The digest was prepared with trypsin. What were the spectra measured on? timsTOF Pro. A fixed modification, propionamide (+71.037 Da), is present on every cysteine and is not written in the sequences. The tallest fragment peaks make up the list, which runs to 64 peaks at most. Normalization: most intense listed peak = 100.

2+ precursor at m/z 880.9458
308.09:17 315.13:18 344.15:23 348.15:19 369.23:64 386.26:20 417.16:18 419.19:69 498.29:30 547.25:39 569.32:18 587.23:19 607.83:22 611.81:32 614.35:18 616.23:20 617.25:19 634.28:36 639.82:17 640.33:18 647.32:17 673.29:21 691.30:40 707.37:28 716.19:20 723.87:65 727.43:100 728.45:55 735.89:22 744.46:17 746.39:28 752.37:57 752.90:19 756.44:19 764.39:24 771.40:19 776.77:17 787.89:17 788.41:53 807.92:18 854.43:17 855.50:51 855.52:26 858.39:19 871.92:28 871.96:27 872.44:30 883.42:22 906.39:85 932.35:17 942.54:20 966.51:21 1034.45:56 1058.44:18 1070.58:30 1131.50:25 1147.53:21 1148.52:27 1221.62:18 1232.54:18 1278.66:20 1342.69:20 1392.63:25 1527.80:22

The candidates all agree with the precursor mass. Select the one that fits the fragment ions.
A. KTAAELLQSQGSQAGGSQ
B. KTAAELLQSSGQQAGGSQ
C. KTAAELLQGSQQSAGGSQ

Candidate A. For the b and y ions, the match counts are 20 for A, 17 for B and 15 for C.

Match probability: 99%
Assignments:
348.15	y4
419.19	y5
547.25	y6
634.28	y7
691.30	y8
906.39	y10
1034.45	y11
1147.53	y12
614.35	b6
727.43	b7
855.50	b8
942.54	b9
1070.58	b10
607.83	b12²⁺
1342.69	b13
707.37	b14²⁺
735.89	b15²⁺
1527.80	b16
764.39	b16²⁺
807.92	b17²⁺
617.25	y7-NH3
673.29	y8-H2O
871.92	p-H2O²⁺
872.44	p-NH3²⁺
1148.52	y12 isotope